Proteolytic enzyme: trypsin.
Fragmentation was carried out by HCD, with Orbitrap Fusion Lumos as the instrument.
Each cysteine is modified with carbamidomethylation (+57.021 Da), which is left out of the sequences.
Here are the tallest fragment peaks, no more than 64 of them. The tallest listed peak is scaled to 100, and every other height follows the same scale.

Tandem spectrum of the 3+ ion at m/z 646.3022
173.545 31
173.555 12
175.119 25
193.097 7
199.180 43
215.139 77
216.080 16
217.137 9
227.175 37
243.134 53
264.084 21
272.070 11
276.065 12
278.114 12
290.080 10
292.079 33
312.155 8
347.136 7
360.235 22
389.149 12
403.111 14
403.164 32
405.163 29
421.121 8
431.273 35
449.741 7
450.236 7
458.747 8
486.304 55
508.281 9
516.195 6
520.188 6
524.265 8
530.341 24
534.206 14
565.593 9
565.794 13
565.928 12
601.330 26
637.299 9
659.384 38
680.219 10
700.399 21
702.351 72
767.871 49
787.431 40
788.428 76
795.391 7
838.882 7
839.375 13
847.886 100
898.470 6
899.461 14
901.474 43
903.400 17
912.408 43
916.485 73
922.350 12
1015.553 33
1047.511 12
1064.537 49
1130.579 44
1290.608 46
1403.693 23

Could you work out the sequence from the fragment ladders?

Precursor m/z = 646.3022, charge = 3+, neutral mass = 1935.885 Da.

y ladder as read from the C-terminus, with water plus a proton (19.018) as the base:
y1 175.119: +156.101 = R
y3 360.235: +185.116 = possibly G + K
y4 431.273: +71.038 = A
y5 530.341: +99.068 = V
y6 659.384: +129.043 = E
y7 788.428: +129.044 = E
y8 916.485: +128.057 = Q
y9 1015.553: +99.068 = V
y10 1130.579: +115.026 = D
y11 1290.608: +160.029 = C(+57.02)
y12 1403.693: +113.085 = L/I
The last y ion falls 533.20 short of MH+, which corresponds to a stretch of undetermined residues

b ions: N-terminus first, starting mass one proton (1.007):
b2 243.134: +242.127 = possibly E + L/I, or K + N
b3 403.164: +160.030 = C(+57.02)
b4 534.206: +131.042 = M
b? 922.350: +388.144 = a stretch of undetermined residues

Partial sequence: [242.127 Da]CMLCDVQEEVA[185.116 Da]R. I and L are not distinguished.

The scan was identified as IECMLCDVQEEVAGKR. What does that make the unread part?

The gap of 242.127 is IE, calculated 242.127.
The gap of 185.116 is GK, calculated 185.116.
Its calculated mass is 1935.885 Da, and the precursor gives 1935.885.

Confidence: almost certain, 99%
Fragment ions:
  175.119 y1
  360.235 y3
  431.273 y4
  530.341 y5
  659.384 y6
  788.428 y7
  916.485 y8
  458.747 y8²⁺
  1015.553 y9
  508.281 y9²⁺
  1130.579 y10
  565.794 y10²⁺
  1290.608 y11
  1403.693 y12
  702.351 y12²⁺
  767.871 y13²⁺
  847.886 y14²⁺
  565.593 y14³⁺
  912.408 y15²⁺
  243.134 b2
  403.164 b3
  534.206 b4
  922.350 b7
  898.470 y8-H2O
  899.461 y8-NH3
  449.741 y8-H2O²⁺
  450.236 y8-NH3²⁺
  637.299 y11-NH3²⁺
  838.882 y14-H2O²⁺
  839.375 y14-NH3²⁺
  903.400 y15-H2O²⁺
  516.195 b4-H2O
  215.139 a2
  264.084 CM-CO internal
  272.070 EC-H2O internal
  276.065 CD internal
  290.080 EC internal
  292.079 CM internal
  389.149 LCD internal
  403.111 ECM-H2O internal
  405.163 CML internal
  421.121 ECM internal
  520.188 MLCD internal
  565.928 y14³⁺ iso1